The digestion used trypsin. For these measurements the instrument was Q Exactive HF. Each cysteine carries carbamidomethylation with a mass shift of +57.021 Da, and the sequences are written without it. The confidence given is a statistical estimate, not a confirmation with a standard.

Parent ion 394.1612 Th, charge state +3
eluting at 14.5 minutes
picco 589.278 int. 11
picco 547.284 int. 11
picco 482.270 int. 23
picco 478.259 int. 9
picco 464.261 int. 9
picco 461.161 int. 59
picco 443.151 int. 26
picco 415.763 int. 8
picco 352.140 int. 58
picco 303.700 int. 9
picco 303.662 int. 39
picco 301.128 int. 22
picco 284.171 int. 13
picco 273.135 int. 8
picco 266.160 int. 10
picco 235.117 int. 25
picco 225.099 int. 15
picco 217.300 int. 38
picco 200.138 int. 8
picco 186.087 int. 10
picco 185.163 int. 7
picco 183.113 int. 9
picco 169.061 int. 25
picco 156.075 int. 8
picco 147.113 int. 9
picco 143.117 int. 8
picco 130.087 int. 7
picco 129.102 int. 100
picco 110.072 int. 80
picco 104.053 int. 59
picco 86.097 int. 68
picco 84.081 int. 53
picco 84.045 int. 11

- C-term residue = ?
  Lysine, symbol K.

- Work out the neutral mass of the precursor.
  1179.462 Da [(m/z − 1.00728) × 3].

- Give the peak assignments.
  y1 +K 147.11
y2 +H 284.17
y5 +SMS 589.28
b2 +HY 301.13
b3 +C 461.16
y1-H2O 129.10
y1-NH3 130.09
y2-H2O 266.16
b3-H2O 443.15
a2 273.14
Imm-K-NH3 84.08
Imm-M 104.05
Imm-H 110.07

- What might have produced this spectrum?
  HYCMSMSHK
Confidence: 99%

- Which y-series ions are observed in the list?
  y1, y2 and y5.